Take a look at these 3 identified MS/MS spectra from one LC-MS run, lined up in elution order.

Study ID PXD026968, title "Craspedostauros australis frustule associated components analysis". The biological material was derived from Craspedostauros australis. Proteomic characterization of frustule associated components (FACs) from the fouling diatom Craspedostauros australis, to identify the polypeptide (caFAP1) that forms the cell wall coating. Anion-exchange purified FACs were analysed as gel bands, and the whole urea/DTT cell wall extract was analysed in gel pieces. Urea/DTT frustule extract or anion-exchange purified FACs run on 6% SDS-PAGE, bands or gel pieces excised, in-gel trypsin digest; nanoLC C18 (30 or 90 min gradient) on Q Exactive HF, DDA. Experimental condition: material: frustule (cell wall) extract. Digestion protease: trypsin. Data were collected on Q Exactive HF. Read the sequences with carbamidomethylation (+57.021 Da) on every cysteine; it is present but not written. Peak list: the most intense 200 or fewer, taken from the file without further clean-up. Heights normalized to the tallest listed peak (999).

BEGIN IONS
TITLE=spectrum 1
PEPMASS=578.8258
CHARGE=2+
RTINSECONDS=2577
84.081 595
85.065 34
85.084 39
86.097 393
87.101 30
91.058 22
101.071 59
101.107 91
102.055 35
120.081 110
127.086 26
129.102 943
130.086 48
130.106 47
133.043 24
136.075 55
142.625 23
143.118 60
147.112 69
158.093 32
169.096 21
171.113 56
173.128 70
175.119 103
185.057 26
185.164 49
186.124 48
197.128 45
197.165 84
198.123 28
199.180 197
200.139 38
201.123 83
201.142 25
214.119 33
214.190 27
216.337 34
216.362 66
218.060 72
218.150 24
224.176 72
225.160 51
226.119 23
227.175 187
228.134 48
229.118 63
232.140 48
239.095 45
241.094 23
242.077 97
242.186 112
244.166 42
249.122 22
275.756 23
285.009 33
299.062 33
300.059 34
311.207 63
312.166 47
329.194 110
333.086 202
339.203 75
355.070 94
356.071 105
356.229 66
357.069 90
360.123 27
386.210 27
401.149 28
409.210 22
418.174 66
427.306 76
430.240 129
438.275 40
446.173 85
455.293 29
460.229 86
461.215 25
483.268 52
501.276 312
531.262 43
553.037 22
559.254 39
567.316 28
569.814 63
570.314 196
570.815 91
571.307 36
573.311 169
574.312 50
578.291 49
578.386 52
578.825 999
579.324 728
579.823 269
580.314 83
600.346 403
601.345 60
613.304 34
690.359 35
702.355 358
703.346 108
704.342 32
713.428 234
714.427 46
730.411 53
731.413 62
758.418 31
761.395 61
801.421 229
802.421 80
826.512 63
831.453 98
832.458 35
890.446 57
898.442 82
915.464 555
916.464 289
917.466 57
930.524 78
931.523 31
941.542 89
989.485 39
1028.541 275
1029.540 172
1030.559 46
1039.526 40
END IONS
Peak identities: 175.119 y1 | 232.140 y2 | 460.229 y4 | 573.311 y5 | 702.355 y6 | 801.421 y7 | 915.464 y8 | 1028.541 y9 | 242.186 b2 | 356.229 b3 | 455.293 b4 | 158.093 y1-NH3 | 898.442 y8-NH3 | 224.176 b2-H2O | 225.160 b2-NH3 | 339.203 b3-NH3 | 438.275 b4-NH3 | 567.316 b5-NH3 | 101.107 a1 | 214.190 a2 | 427.306 a4 | 569.814 parent-H2O++ | 570.314 parent-NH3++ | 578.825 parent++ | 84.081 imm. K-NH3 | 86.097 imm. L/I | 102.055 imm. E | 85.084 imm. K-NH3 isotope | 87.101 imm. L/I isotope | 570.815 parent-NH3++ isotope | 574.312 y5 isotope | 579.324 parent++ isotope | 579.823 parent++ 2nd isotope | 802.421 y7 isotope | 916.464 y8 isotope | 917.466 y8 2nd isotope | 1029.540 y9 isotope
Rank 1: KLNVELNNGR (99%)

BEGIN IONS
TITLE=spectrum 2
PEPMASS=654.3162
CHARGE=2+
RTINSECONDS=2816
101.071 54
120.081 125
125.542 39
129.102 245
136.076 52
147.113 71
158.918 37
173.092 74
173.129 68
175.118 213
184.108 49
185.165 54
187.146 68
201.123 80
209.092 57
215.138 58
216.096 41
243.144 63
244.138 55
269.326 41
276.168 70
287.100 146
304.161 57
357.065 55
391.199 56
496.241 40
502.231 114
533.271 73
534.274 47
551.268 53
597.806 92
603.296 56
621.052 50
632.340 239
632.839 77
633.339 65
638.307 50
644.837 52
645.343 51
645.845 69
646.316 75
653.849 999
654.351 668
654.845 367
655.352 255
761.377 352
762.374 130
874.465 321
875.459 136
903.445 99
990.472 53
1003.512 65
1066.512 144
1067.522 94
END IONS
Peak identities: 175.118 y1 | 276.168 y2 | 533.271 y4 | 632.340 y5 | 761.377 y6 | 874.465 y7 | 287.100 b3 | 1003.512 y8-H2O | 101.071 imm. Q | 120.081 imm. F | 534.274 y4 isotope | 633.339 y5 isotope | 762.374 y6 isotope
Rank 1: DGNFLEVQETR (99%)

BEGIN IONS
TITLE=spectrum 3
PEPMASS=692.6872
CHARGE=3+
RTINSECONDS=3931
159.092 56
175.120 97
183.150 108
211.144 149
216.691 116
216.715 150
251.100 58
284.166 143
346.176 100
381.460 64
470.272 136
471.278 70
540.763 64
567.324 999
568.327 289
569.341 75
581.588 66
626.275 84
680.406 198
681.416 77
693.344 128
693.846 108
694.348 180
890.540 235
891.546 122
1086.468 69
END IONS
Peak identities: 175.120 y1 | 470.272 y4 | 567.324 y5 | 284.166 y5++ | 680.406 y6 | 890.540 y8 | 251.100 b2 | 626.275 b5 | 346.176 b3-H2O | 183.150 int PI-CO | 211.144 int PI | 159.092 imm. W | 471.278 y4 isotope | 568.327 y5 isotope | 891.546 y8 isotope
Rank 1: YSLFDGWESTPILPPPTR (90%)